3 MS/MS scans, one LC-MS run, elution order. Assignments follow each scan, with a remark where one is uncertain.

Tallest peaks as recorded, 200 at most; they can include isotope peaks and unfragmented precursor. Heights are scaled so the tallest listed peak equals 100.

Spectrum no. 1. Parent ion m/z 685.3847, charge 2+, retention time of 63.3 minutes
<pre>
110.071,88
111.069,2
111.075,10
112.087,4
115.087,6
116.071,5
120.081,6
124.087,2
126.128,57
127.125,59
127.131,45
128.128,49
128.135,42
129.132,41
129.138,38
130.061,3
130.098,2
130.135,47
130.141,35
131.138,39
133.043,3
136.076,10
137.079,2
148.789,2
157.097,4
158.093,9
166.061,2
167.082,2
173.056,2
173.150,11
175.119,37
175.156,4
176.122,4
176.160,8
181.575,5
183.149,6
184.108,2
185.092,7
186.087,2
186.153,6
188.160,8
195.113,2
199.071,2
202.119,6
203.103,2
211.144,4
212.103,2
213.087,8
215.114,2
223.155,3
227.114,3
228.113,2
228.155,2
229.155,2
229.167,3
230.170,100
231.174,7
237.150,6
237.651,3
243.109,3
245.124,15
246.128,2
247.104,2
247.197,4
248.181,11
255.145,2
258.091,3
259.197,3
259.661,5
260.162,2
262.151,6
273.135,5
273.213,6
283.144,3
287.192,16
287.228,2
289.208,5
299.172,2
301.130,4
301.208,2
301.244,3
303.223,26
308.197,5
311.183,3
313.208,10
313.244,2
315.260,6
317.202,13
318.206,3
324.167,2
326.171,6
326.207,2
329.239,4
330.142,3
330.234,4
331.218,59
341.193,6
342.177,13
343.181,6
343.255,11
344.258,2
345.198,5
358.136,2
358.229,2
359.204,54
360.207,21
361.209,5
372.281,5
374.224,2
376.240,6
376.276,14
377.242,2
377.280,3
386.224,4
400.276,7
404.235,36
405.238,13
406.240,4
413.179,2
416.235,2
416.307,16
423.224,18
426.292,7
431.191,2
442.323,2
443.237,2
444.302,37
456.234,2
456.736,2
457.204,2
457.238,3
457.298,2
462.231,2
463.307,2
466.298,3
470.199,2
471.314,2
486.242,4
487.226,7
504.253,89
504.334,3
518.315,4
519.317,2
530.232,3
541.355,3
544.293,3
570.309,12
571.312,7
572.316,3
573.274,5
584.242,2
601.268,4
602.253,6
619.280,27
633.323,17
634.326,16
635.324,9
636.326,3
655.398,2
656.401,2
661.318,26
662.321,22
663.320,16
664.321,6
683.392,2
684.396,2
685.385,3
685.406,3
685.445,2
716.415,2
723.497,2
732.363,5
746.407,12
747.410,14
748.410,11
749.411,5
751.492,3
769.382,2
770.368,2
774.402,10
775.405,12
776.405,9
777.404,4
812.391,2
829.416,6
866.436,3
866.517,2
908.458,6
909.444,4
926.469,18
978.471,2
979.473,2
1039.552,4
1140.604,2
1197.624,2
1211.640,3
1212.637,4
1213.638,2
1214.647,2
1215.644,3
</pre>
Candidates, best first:
- [TMT6plex]-TLPPLN[Deamidated]GGQSR, 99%
Assigned peaks: 112.087 [imm R-NH3] | 126.128 [reporter ion] | 127.125 [reporter ion] | 127.131 [reporter ion] | 128.128 [reporter ion] | 128.135 [reporter ion] | 129.132 [reporter ion] | 129.138 [reporter ion] | 130.135 [reporter ion] | 130.141 [reporter ion] | 131.138 [reporter ion] | 158.093 [y1-NH3] | 175.119 [y1] | 176.122 [y1 isotope] | 230.170 [whole tag] | 231.174 [whole tag isotope] | 243.109 [internal GGQ] | 245.124 [y2-NH3] | 246.128 [y2-NH3 isotope] | 262.151 [y2] | 303.223 [a1] | 308.197 [internal LPP] | 326.171 [internal PLN[Deamidated]] | 330.142 [internal GGQS] | 331.218 [b1] | 358.136 [internal N[Deamidated]GGQ] | 416.307 [a2] | 423.224 [internal PPLN[Deamidated]] | 426.292 [b2-H2O] | 444.302 [b2] | 486.242 [y5-H2O] | 487.226 [y5-NH3] | 504.253 [y5] | 541.355 [b3] | 601.268 [y6-H2O] | 602.253 [y6-NH3] | 619.280 [y6] | 685.385 [prec++] | 723.497 [a5] | 732.363 [y7] | 751.492 [b5] | 812.391 [y8-NH3] | 829.416 [y8] | 866.517 [b6] | 908.458 [y9-H2O] | 909.444 [y9-NH3] | 926.469 [y9] | 1039.552 [y10]

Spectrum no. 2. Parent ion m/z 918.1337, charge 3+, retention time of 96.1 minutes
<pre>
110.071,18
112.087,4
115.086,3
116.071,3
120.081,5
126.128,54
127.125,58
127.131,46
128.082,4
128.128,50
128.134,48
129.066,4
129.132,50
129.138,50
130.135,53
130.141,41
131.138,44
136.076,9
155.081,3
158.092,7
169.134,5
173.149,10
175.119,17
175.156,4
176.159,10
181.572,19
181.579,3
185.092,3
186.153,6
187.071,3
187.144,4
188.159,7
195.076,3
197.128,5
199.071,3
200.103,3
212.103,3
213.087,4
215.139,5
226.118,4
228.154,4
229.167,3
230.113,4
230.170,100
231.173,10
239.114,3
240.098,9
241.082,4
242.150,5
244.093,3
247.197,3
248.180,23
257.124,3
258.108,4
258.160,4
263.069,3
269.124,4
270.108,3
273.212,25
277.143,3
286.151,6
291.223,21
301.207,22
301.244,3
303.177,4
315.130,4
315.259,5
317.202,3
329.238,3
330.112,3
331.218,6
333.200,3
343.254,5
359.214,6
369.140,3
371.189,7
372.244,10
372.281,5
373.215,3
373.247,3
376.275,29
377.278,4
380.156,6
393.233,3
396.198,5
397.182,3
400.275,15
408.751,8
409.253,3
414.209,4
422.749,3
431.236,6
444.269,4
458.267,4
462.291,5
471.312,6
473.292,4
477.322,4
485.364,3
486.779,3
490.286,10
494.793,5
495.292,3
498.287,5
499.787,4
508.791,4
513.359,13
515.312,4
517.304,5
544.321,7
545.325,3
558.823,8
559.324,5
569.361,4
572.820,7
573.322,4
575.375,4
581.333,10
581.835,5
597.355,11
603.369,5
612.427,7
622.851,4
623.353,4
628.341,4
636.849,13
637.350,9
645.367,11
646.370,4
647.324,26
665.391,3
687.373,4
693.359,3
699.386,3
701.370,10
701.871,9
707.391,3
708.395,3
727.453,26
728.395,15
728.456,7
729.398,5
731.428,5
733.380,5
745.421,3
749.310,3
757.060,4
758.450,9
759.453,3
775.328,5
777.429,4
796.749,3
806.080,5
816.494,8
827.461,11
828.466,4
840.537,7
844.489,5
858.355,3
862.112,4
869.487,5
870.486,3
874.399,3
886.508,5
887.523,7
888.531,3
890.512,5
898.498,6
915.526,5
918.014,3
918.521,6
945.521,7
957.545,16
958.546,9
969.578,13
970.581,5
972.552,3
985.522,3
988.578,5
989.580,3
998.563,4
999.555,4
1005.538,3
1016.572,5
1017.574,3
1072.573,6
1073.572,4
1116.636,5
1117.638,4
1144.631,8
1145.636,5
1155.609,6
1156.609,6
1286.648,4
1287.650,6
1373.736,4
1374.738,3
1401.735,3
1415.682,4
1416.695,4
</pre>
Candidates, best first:
- [TMT6plex]-ERVMVATQQEMM[Oxidation]DAQLTLQQR selected as M+1, 55%
- [TMT6plex]-ERVMVATQQEM[Oxidation]MDAQLTLQQR selected as M+1, 45%
Positional isomers that this scan does not fully resolve.
Assigned peaks for the leading candidate: 112.087 [imm R-NH3] | 126.128 [reporter ion] | 127.125 [reporter ion] | 127.131 [reporter ion] | 128.128 [reporter ion] | 128.134 [reporter ion] | 129.132 [reporter ion] | 129.138 [reporter ion] | 130.135 [reporter ion] | 130.141 [reporter ion] | 131.138 [reporter ion] | 158.092 [y1-NH3] | 175.119 [y1] | 230.170 [whole tag] | 231.173 [whole tag isotope] | 258.160 [b2++] | 286.151 [y2-NH3] | 303.177 [y2] | 315.130 [internal DAQ] | 331.218 [a1] | 359.214 [b1] | 373.215 [b4++] | 414.209 [y3-NH3] | 422.749 [b5++] | 431.236 [y3] | 458.267 [b6++] | 498.287 [b2-NH3] | 499.787 [b7-H2O++] | 508.791 [b7++] | 515.312 [b2] | 544.321 [y4] | 545.325 [y4 isotope] | 572.820 [b8++] | 573.322 [b8++ isotope] | 597.355 [b3-NH3] | 628.341 [y5-NH3] | 636.849 [b9++] | 637.350 [b9++ isotope] | 645.367 [y5] | 646.370 [y5 isotope] | 701.370 [b10++] | 701.871 [b10++ isotope] | 728.395 [b4-NH3] | 729.398 [b4-NH3 isotope] | 745.421 [b4] | 758.450 [y6] | 759.453 [y6 isotope] | 816.494 [a5] | 827.461 [b5-NH3] | 828.466 [b5-NH3 isotope] | 844.489 [b5] | 869.487 [y7-NH3] | 870.486 [y7-NH3 isotope] | 886.508 [y7] | 898.498 [b6-NH3] | 915.526 [b6] | 957.545 [y8] | 958.546 [y8 isotope] | 988.578 [a7] | 989.580 [a7 isotope] | 998.563 [b7-H2O] | 1016.572 [b7] | 1017.574 [b7 isotope] | 1072.573 [y9] | 1073.572 [y9 isotope] | 1116.636 [a8] | 1117.638 [a8 isotope] | 1144.631 [b8] | 1145.636 [b8 isotope] | 1155.609 [y10-CH4SO] | 1156.609 [y10-CH4SO isotope] | 1286.648 [y11-CH4SO] | 1287.650 [y11-CH4SO isotope] | 1373.736 [a10] | 1374.738 [a10 isotope] | 1401.735 [b10] | 1415.682 [y12-CH4SO] | 1416.695 [y12-CH4SO isotope]

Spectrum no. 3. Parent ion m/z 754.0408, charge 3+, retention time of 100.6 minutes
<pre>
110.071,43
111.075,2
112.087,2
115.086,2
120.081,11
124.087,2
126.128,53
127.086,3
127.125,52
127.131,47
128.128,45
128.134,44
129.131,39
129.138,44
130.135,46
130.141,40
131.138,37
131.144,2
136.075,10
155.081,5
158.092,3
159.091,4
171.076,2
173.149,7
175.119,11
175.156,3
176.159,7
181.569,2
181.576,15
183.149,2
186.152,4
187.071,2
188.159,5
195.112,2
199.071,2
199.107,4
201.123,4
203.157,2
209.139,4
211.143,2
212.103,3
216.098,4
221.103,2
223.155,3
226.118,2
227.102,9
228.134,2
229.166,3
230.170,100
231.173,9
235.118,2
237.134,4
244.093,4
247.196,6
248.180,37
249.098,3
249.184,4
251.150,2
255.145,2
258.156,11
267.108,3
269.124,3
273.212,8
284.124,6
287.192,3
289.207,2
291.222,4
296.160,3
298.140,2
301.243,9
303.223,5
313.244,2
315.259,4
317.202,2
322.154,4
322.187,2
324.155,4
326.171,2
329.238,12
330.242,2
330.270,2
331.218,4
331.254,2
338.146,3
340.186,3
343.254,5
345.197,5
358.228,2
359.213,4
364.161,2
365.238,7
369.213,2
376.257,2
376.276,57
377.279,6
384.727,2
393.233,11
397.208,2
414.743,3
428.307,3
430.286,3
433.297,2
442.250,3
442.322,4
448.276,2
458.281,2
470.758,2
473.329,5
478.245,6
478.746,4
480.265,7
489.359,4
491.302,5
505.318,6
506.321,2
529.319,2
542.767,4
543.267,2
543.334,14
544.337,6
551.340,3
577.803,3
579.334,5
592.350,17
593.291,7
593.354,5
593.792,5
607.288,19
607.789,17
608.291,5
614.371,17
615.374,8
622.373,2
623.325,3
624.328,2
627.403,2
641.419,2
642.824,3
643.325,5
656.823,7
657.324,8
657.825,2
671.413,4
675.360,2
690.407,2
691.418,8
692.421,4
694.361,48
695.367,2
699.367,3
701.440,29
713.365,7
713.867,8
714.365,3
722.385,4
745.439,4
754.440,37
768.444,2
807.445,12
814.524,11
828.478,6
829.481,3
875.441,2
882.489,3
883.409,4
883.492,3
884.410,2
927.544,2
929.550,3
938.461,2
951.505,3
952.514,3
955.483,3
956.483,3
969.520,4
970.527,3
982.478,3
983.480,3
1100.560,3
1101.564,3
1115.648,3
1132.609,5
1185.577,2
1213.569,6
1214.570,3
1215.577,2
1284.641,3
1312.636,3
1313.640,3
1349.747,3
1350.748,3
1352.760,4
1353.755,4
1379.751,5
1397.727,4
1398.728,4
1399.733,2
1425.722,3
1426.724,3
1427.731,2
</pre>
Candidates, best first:
- [TMT6plex]-VVDAPGGGSMLVMEHLDM[Oxidation]R selected as M+1, 50%
- [TMT6plex]-VVDAPGGGSMLVM[Oxidation]EHLDMR selected as M+1, 10%
Positional isomers that this scan does not fully resolve.
Assigned peaks for the leading candidate: 110.071 [imm H] | 111.075 [imm H isotope] | 112.087 [imm R-NH3] | 126.128 [reporter ion] | 127.125 [reporter ion] | 127.131 [reporter ion] | 128.128 [reporter ion] | 128.134 [reporter ion] | 129.131 [reporter ion] | 129.138 [reporter ion] | 130.135 [reporter ion] | 130.141 [reporter ion] | 131.138 [reporter ion] | 131.144 [reporter ion] | 158.092 [y1-NH3] | 175.119 [y1] | 230.170 [whole tag] | 231.173 [whole tag isotope] | 258.156 [y2-CH4SO] | 301.243 [a1] | 322.154 [y2] | 329.238 [b1] | 330.242 [b1 isotope] | 428.307 [b2] | 543.334 [b3] | 544.337 [b3 isotope] | 614.371 [b4] | 615.374 [b4 isotope] | 623.325 [y5-CH4SO] | 624.328 [y5-CH4SO isotope] | 768.444 [b6] | 882.489 [b8] | 883.409 [y7-CH4SO] | 883.492 [b8 isotope] | 884.410 [y7-CH4SO isotope] | 951.505 [b9-H2O] | 952.514 [b9-H2O isotope] | 969.520 [b9] | 970.527 [b9 isotope] | 982.478 [y8-CH4SO] | 983.480 [y8-CH4SO isotope] | 1100.560 [b10] | 1101.564 [b10 isotope] | 1313.640 [y11-CH4SO]

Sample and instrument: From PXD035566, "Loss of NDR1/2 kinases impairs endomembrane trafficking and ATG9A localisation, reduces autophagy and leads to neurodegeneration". The sample derives from Mus musculus. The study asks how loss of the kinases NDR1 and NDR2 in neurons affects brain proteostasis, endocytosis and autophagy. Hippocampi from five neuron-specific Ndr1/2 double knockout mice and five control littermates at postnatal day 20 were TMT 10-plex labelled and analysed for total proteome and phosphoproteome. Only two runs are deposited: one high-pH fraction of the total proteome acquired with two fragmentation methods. The sample: strain: C57BL/6J background; material: hippocampus; time: postnatal day 20; extract: total proteome (phospho-enrichment flow-through), high-pH reversed-phase fraction; tmt mix: 5 control and 5 Ndr1/2 double knockout hippocampi; fraction: high-pH fraction 4. Protein digestion was performed with trypsin. Data were collected with HCD fragmentation on Orbitrap Eclipse.